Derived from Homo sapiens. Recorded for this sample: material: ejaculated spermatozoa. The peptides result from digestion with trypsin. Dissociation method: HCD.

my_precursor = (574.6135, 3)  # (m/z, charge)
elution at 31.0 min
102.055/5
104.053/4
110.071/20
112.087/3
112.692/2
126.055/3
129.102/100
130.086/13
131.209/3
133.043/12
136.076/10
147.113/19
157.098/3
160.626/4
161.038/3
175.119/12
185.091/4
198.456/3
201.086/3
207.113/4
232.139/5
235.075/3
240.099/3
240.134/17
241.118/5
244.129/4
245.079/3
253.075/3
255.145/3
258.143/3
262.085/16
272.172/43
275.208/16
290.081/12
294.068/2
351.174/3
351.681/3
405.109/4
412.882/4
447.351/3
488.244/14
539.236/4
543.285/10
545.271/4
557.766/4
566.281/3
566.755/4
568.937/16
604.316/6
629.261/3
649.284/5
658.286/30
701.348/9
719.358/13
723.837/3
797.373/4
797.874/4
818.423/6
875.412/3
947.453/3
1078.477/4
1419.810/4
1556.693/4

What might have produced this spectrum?
#1 KEEEKMEVDEAEKK 0.99

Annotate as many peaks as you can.
102.055 imm. E | 104.053 imm. M | 129.102 y1-H2O | 130.086 y1-NH3 | 147.113 y1 | 185.091 b3-H2O 2+ | 240.134 b2-H2O | 241.118 b2-NH3 | 258.143 b2 | 275.208 y2 | 351.174 y6-H2O 2+ | 568.937 precursor-NH3 3+ | 701.348 y6-H2O | 719.358 y6 | 723.837 y12-H2O 2+ | 797.373 y13 2+ | 797.874 y13 2+ M+1 | 818.423 y7 | 947.453 y8

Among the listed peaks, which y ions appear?
y1, y2, y6, y7, y8 and y13.

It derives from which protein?
26S proteasome non-ATPase regulatory subunit 1 (PSMD1, Q99460), residues 849 to 862.

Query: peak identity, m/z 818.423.
m/z 818.423 = y7; the last 7 residues (VDEAEKK), charge 1+.

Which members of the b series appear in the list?
b2.